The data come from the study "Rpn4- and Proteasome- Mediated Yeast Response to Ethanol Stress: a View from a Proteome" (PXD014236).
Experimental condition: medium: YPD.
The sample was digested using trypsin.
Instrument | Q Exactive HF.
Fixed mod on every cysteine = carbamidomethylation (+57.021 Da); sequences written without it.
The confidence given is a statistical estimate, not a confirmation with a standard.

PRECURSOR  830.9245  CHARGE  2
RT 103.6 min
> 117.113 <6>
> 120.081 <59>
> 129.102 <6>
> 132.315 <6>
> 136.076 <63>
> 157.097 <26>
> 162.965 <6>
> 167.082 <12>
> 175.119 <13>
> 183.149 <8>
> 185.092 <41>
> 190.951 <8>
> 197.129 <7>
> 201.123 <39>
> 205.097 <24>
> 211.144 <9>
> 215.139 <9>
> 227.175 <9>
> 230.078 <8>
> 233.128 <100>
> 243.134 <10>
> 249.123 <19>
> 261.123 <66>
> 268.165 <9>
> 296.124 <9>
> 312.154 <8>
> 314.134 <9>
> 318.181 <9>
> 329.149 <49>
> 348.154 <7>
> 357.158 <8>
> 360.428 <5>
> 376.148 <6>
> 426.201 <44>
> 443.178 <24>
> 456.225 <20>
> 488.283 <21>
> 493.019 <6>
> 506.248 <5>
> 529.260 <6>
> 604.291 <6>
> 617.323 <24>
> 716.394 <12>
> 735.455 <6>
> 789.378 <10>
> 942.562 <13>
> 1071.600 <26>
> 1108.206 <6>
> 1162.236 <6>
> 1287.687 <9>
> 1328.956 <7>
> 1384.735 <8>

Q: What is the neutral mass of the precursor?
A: The neutral mass is 1659.834 Da, from (m/z − 1.00728) × 2.

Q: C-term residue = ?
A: Arginine (R)

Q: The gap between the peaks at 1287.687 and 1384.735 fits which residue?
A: A residue mass of 97.053, that of proline (P), matches the observed gap of 97.048.

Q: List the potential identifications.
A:
  EFPSEEILVEALER: 99%

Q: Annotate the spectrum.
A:
120.081: F immonium
175.119: y(1)
249.123: a(2)
296.124: PSE-H2O internal
314.134: PSE internal
443.178: PSEE internal
488.283: y(4)
617.323: y(5)
716.394: y(6)
942.562: y(8)
1071.600: y(9)
1287.687: y(11)
1384.735: y(12)

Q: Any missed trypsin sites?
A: No missed cleavages.